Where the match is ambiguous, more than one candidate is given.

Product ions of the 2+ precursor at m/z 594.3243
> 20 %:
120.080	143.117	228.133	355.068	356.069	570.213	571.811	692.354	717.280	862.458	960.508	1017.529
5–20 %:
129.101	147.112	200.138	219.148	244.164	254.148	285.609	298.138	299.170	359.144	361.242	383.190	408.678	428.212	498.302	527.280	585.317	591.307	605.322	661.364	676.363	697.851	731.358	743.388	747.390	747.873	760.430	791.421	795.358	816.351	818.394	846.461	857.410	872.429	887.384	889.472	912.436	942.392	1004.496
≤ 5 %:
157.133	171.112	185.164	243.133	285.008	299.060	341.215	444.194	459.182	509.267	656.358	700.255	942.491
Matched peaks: 147.112: y1 | 361.242: y3 | 498.302: y4 | 661.364: y5 | 760.430: y6 | 889.472: y7 | 960.508: y8 | 1017.529: y9 | 509.267: y9++ | 171.112: b1 | 228.133: b2 | 299.170: b3 | 428.212: b4 | 527.280: b5 | 129.101: y1-H2O | 942.491: y8-H2O | 143.117: a1 | 200.138: a2 | 585.317: parent-H2O++
Candidate peptides:
1. [Carbamidomethyl]-LGAEVYHTLK (favoured, 80%)
2. none of these (outside chance, 20%)
Measured neutral mass: 1186.634 Da

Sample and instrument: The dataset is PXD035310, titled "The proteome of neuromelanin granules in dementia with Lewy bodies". Sample species: Homo sapiens. Protease for the digest: trypsin. These are HCD spectra acquired on Orbitrap Fusion Lumos.